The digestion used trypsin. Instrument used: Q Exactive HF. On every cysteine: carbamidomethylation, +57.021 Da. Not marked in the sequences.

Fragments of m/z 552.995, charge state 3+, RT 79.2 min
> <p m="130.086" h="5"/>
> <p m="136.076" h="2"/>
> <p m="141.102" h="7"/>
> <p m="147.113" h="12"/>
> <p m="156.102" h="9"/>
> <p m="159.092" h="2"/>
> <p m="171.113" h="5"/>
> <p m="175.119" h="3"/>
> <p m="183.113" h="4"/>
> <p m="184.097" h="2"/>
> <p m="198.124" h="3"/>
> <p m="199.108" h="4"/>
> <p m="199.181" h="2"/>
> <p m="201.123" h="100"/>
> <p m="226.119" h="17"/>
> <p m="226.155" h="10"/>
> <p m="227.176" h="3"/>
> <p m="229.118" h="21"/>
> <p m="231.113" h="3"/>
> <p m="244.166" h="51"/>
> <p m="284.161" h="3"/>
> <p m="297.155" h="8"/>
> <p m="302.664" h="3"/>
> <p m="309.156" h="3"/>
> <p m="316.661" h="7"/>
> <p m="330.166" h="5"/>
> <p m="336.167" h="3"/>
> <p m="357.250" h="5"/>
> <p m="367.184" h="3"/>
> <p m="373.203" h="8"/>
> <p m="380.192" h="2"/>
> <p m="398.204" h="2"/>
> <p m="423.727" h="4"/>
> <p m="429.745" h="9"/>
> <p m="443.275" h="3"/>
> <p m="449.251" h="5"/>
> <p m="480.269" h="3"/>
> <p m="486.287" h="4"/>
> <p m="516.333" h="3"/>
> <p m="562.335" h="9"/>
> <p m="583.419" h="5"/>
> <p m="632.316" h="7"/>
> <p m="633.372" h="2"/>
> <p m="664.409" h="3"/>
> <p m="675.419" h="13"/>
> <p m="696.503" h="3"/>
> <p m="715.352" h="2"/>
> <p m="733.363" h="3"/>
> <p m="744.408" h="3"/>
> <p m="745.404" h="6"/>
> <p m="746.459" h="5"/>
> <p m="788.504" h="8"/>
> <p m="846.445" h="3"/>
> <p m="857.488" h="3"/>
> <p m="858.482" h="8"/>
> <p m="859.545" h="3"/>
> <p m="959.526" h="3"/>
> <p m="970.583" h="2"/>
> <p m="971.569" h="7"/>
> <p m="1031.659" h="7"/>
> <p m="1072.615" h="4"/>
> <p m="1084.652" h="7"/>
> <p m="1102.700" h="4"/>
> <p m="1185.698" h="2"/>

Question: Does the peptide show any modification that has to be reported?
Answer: No modifications to list.

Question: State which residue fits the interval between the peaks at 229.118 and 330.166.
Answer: Gap 101.048: threonine (T), residue mass 101.048.

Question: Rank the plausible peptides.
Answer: DITPQAPTHILIIPK
P(correct): 99%

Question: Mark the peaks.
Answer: 130.086 -> y1-17, 147.113 -> y1, 171.113 -> TP-28 internal, 198.124 -> PQ-28 internal, 199.108 -> TP internal, 199.181 -> IL-28 internal, 201.123 -> a2, 226.119 -> PQ internal, 226.155 -> y2-18, 227.176 -> IL internal, 229.118 -> b2, 244.166 -> y2, 297.155 -> PQA internal, 330.166 -> b3, 336.167 -> PTH internal, 357.250 -> y3, 398.204 -> TPQA internal, 443.275 -> y12^3, 449.251 -> PTHI internal, 516.333 -> y9^2, 562.335 -> PTHIL internal, 583.419 -> y5, 632.316 -> PQAPTH internal, 664.409 -> y12^2, 675.419 -> PTHILI internal, 696.503 -> y6, 1031.659 -> y9, 1102.700 -> y10